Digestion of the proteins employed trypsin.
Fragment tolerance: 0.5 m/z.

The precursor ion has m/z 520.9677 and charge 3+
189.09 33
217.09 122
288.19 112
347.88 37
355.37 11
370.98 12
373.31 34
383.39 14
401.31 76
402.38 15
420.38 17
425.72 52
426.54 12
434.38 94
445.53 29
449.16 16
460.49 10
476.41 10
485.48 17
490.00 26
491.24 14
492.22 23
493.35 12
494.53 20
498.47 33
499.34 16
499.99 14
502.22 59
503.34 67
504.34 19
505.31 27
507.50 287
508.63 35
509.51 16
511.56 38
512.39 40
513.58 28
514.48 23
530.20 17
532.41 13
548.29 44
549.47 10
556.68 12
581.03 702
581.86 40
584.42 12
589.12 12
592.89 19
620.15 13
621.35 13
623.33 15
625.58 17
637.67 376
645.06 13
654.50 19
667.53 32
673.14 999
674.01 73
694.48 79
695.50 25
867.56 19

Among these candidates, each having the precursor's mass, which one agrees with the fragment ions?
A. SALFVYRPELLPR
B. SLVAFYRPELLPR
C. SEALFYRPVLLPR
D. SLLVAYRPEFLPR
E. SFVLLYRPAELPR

Answer: C

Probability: 0.99
What each peak is:
  498.47 y4
  694.48 y6
  507.50 y8^2
  581.03 y9^2
  637.67 y10^2
  673.14 y11^2
  217.09 b2
  288.19 b3
  401.31 b4
  548.29 b5
  434.38 b7^2
  189.09 a2
  402.38 b4 isotope
  549.47 b5 isotope
  695.50 y6 isotope